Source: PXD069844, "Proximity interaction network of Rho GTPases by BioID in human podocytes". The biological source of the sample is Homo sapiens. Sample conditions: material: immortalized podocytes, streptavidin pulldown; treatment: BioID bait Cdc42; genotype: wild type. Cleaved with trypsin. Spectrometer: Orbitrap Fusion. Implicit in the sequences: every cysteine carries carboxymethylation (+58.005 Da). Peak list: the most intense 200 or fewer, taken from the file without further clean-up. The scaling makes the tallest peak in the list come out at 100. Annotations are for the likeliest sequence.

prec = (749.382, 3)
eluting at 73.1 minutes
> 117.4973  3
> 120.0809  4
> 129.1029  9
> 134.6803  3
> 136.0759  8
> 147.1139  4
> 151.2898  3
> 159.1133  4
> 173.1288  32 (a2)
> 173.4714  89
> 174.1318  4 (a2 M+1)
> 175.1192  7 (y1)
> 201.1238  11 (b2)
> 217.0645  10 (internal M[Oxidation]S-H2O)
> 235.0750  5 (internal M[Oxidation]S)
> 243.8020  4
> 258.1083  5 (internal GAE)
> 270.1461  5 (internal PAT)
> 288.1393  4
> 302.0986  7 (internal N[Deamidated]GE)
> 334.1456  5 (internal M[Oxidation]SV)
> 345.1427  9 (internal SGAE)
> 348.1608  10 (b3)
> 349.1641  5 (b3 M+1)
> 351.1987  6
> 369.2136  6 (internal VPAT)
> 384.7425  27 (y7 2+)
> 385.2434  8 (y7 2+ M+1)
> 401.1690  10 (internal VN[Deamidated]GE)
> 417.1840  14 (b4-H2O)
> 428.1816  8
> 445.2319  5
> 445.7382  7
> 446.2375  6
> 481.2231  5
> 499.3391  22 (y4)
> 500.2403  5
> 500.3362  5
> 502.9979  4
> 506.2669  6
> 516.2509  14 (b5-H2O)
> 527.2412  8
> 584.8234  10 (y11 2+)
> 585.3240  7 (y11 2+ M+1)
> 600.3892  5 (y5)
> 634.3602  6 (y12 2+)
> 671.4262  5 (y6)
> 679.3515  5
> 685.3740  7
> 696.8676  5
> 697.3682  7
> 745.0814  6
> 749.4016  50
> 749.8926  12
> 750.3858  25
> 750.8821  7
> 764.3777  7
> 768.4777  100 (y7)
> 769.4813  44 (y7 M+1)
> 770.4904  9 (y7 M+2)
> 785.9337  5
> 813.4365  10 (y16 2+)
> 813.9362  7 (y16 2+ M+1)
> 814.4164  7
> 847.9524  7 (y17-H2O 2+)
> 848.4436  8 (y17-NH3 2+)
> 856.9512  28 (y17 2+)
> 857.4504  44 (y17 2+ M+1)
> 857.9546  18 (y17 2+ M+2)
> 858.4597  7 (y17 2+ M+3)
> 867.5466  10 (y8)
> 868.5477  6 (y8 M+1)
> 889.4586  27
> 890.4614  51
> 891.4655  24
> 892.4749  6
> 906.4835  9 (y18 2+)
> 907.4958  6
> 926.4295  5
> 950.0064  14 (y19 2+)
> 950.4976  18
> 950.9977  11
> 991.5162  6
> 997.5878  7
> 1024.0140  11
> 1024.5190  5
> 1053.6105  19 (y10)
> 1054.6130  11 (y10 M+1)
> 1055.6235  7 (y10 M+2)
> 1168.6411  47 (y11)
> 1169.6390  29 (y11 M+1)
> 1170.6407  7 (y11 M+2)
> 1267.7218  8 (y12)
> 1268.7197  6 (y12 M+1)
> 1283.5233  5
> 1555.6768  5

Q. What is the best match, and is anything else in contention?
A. SLM[Oxidation]SVSGAETVN[Deamidated]GEVPATPVKR (confidence 99%)

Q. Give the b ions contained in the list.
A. b2 and b3.

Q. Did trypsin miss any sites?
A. Yes; the enzyme missed 1, after K21.